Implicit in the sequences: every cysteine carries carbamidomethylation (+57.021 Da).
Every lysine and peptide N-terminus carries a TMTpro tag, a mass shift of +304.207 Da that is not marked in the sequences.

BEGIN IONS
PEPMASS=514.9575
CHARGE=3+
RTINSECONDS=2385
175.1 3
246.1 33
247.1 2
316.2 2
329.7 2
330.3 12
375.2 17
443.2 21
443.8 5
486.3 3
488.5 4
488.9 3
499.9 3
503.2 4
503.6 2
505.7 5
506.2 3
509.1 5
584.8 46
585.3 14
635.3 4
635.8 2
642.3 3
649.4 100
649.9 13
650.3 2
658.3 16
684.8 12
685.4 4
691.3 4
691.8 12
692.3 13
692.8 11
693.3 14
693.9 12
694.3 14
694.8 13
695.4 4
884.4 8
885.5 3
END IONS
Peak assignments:
| m/z | ion |
|---|---|
| 175.1 | y1 |
| 246.1 | y2 |
| 375.2 | y3 |
| 658.3 | y6 |
| 329.7 | y6++ |
| 884.4 | y8 |
| 503.2 | b2 |
| 584.8 | b8++ |
| 649.4 | b9++ |
| 684.8 | b10++ |
| 642.3 | b3-NH3 |
| 509.1 | precursor-H2O+++ |
Sequence: VVRPEPADEAR, 0.99
Chemical formula: C60[13C]7H112N18[15N]2O21 | Explained intensity: 55% | Backbone bonds with an ion: 6 of 10 | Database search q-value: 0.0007 | From protein: Phosphoenolpyruvate carboxylase (ppc, A0A291Q9V6) | Protein's organism: Streptomyces formicae

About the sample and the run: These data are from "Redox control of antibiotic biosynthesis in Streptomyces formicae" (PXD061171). Taxon: Streptomyces formicae. Sample details: material: whole-cell biomass; medium: SFM agar; time: 5 days growth. Proteins were cut into peptides with trypsin. Mass spectrometer Orbitrap Eclipse, fragmentation CID. Fragment masses are of low resolution, good to about 0.5 m/z.